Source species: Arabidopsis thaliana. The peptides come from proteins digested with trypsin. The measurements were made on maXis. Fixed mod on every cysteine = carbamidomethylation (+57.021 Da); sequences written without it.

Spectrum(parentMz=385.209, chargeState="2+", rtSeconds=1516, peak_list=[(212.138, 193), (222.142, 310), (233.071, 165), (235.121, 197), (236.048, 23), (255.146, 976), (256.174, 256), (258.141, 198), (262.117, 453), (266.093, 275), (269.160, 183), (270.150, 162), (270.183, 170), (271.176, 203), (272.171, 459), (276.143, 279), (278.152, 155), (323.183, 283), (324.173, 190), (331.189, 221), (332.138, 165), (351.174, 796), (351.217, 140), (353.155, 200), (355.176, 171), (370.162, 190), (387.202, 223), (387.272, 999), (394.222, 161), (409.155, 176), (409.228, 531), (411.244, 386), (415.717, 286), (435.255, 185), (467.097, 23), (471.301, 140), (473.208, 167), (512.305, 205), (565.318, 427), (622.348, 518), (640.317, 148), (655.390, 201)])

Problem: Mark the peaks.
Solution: y_2 +PR = 272.171 | y_3 +H = 409.228 | y_5 +GV = 565.318 | y_6 +G = 622.348 | b_3 +FGG = 262.117 | y_2-17 = 255.146 | int. GGVH = 351.174

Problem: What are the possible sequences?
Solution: FGGVHPR 95%

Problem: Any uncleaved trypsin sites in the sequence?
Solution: There are none.